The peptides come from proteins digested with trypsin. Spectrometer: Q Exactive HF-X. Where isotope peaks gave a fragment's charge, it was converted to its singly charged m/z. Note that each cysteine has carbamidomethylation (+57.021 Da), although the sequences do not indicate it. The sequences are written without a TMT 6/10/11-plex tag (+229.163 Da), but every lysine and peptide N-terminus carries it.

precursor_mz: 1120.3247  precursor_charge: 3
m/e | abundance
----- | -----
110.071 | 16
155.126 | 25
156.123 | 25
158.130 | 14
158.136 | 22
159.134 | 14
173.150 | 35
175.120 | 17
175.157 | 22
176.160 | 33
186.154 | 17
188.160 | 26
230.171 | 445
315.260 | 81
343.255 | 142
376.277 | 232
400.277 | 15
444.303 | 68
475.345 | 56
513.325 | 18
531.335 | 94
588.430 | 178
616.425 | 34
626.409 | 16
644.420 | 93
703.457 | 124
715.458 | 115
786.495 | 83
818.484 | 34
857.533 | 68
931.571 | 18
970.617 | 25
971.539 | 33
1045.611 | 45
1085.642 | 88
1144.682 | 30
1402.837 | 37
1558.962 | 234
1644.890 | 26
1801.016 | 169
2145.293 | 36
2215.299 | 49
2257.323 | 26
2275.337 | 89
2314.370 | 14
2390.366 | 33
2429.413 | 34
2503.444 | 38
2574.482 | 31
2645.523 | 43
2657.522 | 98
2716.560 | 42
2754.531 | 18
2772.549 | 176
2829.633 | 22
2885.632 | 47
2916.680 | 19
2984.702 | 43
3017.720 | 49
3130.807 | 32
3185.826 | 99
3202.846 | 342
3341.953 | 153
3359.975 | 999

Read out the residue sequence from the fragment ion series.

The precursor m/z of 1120.3247 at charge 3+ translates to a neutral mass of 3357.952 Da.

y series read C-terminus first; origin at water plus a proton (19.018):
y1 376.277: +357.259 = K(+229.16)
y2 475.345: +99.068 = V
y3 588.430: +113.085 = L/I
y4 703.457: +115.027 = D
y5 818.484: +115.027 = D
y6 931.571: +113.087 = L/I
y7 1045.611: +114.040 = N
y8 1144.682: +99.071 = V
y10 1558.962: +414.280 = a gap (could be G + K(+229.16), in either order)
y 2145.293: +586.331 = a gap, left open
Difference between MH+ and the last y ion: 1213.67 = a gap, left open

b ions in order from the N-terminus, measured from a proton (1.007):
b1 343.255: +342.248 = L/I with the terminal +229.16
b2 444.303: +101.048 = T
b3 531.335: +87.032 = S
b4 644.420: +113.085 = L/I
b5 715.458: +71.038 = A
b6 786.495: +71.037 = A
b7 857.533: +71.038 = A
b8 970.617: +113.084 = L/I
b9 1085.642: +115.025 = D
b 1801.016: +715.374 = a gap, left open
b 2215.299: +414.283 = a gap (could be G + K(+229.16), in either order)
b 2314.370: +99.071 = V

Between the cleavages of b 1085.642 and y 2145.293, by the precursor mass: 129.03 = E

These steps get as far as LTSLAAALDE(586.331 Da)(414.283 Da)VNLDDLVK, leaving the gaps open. L = Leu or Ile.

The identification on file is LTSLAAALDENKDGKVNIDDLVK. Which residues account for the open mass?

NK[TMT6plex]D accounts for the 586.331 gap (calc. 586.328).
GK[TMT6plex] accounts for the 414.283 gap (calc. 414.279).
Peptide mass: 3357.953 Da (calculated).

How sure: 99%
Identified fragments:
mz,ion
230.171,intact tag
315.260,a1
343.255,b1
376.277,y1
444.303,b2
475.345,y2
513.325,b3-H2O
531.335,b3
588.430,y3
616.425,a4
626.409,b4-H2O
644.420,b4
703.457,y4
715.458,b5
786.495,b6
818.484,y5
857.533,b7
931.571,y6
970.617,b8
1045.611,y7
1085.642,b9
1144.682,y8
1558.962,y10
1801.016,b13
2145.293,y13
2215.299,b15
2257.323,y14-NH3
2314.370,b16
2754.531,b20-NH3